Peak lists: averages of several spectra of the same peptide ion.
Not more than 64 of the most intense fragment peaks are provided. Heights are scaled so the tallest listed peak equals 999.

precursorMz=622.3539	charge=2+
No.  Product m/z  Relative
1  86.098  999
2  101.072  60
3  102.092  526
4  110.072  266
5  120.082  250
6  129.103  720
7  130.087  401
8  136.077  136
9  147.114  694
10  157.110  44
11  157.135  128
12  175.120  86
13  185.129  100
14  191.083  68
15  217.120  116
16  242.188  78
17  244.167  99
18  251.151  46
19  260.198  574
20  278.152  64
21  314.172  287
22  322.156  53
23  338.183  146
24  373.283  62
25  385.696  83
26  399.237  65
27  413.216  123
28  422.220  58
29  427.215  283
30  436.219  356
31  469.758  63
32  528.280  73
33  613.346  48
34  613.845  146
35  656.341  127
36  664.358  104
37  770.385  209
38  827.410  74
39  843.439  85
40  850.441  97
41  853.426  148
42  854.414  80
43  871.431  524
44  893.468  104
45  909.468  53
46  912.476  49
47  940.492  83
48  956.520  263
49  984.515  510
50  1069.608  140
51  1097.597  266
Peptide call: RLEEQNTILK [confident, 99%]
Chemical formula: C53H94N16O18; Share of listed intensity explained: 68%; Cleavages seen: 7 of 9; Order not shown by the fragments: R1-E3
Ion assignments:
mz,ion
147.114,y1
260.198,y2
373.283,y3
399.237,b3
528.280,b4
656.341,b5
770.385,b6
385.696,b6 2+
871.431,b7
436.219,b7 2+
984.515,b8
1097.597,b9
129.103,y1-H2O
130.087,y1-NH3
242.188,y2-H2O
853.426,b7-H2O
427.215,b7-H2O 2+
843.439,a7
956.520,a8
1069.608,a9
613.346,parent-H2O 2+
613.845,parent-NH3 2+
86.098,Imm-L/I
101.072,Imm-Q

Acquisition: The sample was obtained from Escherichia coli. Acquired with HCD fragmentation.